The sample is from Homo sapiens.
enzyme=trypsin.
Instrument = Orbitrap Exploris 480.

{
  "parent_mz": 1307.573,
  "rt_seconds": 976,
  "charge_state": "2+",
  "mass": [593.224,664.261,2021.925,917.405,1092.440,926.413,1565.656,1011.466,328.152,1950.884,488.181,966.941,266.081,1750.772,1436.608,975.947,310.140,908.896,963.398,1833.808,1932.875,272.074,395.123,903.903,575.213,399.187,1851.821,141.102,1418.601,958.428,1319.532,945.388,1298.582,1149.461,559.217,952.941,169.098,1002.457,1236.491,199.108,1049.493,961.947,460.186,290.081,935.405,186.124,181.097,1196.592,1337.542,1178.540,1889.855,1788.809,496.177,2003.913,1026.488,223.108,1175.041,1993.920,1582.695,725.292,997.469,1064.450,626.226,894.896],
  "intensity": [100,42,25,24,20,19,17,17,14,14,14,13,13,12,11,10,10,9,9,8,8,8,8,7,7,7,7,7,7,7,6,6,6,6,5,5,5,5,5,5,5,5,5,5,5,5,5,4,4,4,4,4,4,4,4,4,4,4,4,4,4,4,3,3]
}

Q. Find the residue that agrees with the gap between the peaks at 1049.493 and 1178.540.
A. A residue mass of 129.043, that of glutamate (E), matches the observed gap of 129.047.

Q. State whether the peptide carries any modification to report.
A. Yes. Modification list: carbamidomethylation on C4, carbamidomethylation on K15 and carbamidomethylation on C22.

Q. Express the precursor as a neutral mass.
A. 2613.131 Da, obtained as 2 × (m/z − 1.00728).

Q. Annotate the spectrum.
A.
* 266.08 = y2 +C(cam)S
* 395.12 = y3 +E
* 593.22 = y5 +PT
* 664.26 = y6 +A
* 1049.49 = y9 +K(cam)TV
* 1178.54 = y10 +E
* 1788.81 = y16
* 1889.86 = y17 +T
* 626.23 = b5
* 725.29 = b6 +V
* 963.40 = b8 +TH
* 1092.44 = b9 +E
* 1149.46 = b10 +G
* 1236.49 = b11 +S
* 1337.54 = b12 +T
* 1436.61 = b13 +V
* 1565.66 = b14 +E
* 1750.77 = b15 +K(cam)
* 1851.82 = b16 +T
* 926.41 = b16(2+)
* 1950.88 = b17 +V
* 975.95 = b17(2+)
* 2021.93 = b18 +A
* 1011.47 = b18(2+)
* 1175.04 = b21(2+) +PTE
* 575.21 = y5-H2O
* 945.39 = b8-H2O
* 1319.53 = b12-H2O
* 1418.60 = b13-H2O
* 1833.81 = b16-H2O
* 917.41 = b16-H2O(2+)
* 1932.88 = b17-H2O
* 966.94 = b17-H2O(2+)
* 2003.91 = b18-H2O
* 1002.46 = b18-H2O(2+)
* 223.11 = a2
* 310.14 = a3
* 935.41 = a8
* 1064.45 = a9
* 1993.92 = a18
* 141.10 = internal AP-CO
* 169.10 = internal AP
* 181.10 = internal PT-H2O
* 199.11 = internal PT
* 290.08 = internal EC(cam)
* 328.15 = internal PTE
* 399.19 = internal APTE
* 488.18 = internal PTEC(cam)

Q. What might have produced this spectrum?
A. SYSC(cam)QVTHEGSTVEK(cam)TVAPTEC(cam)S
How sure: highly likely

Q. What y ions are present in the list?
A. y2, y3, y5, y6, y9, y10, y16 and y17.